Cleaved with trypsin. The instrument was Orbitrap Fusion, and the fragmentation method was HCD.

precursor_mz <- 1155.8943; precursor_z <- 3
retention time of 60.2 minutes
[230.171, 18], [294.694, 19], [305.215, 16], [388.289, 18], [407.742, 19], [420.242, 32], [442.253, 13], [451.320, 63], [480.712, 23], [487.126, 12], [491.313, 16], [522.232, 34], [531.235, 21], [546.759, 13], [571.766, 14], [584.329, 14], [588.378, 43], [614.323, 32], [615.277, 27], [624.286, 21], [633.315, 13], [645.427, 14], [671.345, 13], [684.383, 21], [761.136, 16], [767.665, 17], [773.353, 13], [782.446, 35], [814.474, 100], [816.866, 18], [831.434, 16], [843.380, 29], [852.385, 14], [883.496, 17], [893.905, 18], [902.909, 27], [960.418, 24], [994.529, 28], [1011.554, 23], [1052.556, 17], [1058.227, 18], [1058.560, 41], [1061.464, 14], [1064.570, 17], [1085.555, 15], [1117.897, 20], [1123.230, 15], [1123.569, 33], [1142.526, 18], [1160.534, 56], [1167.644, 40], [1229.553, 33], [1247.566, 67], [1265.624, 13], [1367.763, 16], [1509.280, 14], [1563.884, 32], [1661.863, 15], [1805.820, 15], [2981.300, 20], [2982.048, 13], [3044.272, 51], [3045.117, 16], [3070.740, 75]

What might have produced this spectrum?
[+304.2071]-DGHGC[+57.0215]ETVSPSNSATPVSLGVQS[+79.9663]PEHK[+304.2071]
P(correct): 99%

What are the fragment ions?
814.474 → y4
1247.566 → b9
451.320 → y1
1160.534 → b8
588.378 → y2
1167.644 → y8-98
782.446 → y12-98^2+
522.232 → b7-18^2+
1229.553 → b9-18
1123.569 → p-98^3+ iso1
1563.884 → y12-98
420.242 → b1
614.323 → b3
843.380 → b14-18^2+
615.277 → b9-18^2+
902.909 → b15^2+
960.418 → b6
480.712 → b6^2+
1011.554 → y6-98
531.235 → b7^2+
684.383 → y10-98^2+
624.286 → b9^2+
294.694 → y2^2+
407.742 → y4^2+
893.905 → b15-18^2+
1142.526 → b8-18
816.866 → b13^2+
883.496 → y5-98
1367.763 → y10-98
305.215 → tag ion
831.434 → y12^2+
1661.863 → y12
1123.230 → p-98^3+
571.766 → b8-18^2+
852.385 → b14^2+
584.329 → y8-98^2+
1061.464 → b7
671.345 → b4
546.759 → y6-17^2+
633.315 → y8^2+
442.253 → y5-98^2+
1265.624 → y8
773.353 → b12^2+

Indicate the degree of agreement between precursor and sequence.
Calculated m/z 1155.8916 implies an error of +2.4 ppm.

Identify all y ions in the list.
y1, y2, y4, y8 and y12.